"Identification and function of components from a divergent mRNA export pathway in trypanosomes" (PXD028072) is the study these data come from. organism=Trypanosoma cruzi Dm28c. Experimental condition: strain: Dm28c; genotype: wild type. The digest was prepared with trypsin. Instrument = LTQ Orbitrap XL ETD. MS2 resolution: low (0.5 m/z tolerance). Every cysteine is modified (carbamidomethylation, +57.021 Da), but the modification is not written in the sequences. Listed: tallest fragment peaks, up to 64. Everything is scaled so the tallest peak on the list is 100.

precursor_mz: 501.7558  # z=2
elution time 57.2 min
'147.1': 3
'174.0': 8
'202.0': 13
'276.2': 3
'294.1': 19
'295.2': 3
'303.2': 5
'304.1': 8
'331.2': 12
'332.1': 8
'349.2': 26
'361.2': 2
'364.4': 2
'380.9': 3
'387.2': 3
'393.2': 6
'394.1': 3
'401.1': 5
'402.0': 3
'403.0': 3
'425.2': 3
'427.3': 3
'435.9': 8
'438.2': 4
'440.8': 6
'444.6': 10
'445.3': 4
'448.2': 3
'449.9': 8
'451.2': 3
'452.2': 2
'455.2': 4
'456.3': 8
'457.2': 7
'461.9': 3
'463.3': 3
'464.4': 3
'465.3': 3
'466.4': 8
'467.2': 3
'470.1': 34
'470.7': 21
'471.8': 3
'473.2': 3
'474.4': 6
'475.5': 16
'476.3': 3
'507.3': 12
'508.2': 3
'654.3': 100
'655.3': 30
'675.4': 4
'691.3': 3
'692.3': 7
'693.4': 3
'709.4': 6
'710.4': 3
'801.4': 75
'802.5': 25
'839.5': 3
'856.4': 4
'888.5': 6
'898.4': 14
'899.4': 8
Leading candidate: NSFFNVFK
Probability: 99%
Modifications: none | Molecular formula: C49H67N11O12 | Calculated monoisotopic mass: 1001.4971 Da | Precursor mass error: -0.0 ppm | Share of listed intensity explained: 61% | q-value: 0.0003 | Protein match: Nucleosome assembly protein (TCDM_14158, V5BX23) | Protein positions: 241-248 | Species: Trypanosoma cruzi | Precursor neutral mass: 1001.497 Da | Stretches of unproven order: none
Fragment assignments:
654.3 → y5
801.4 → y6
655.3 → y5 M+1
349.2 → b3
802.5 → y6 M+1
294.1 → y2
202.0 → b2
507.3 → y4
331.2 → b3-H2O
444.6 → y7++
174.0 → a2
692.3 → b6-NH3
393.2 → y3
888.5 → y7
709.4 → b6
856.4 → b7
276.2 → y2-H2O
508.2 → y4 M+1
147.1 → y1
693.4 → b6-NH3 M+1
710.4 → b6 M+1
691.3 → b6-H2O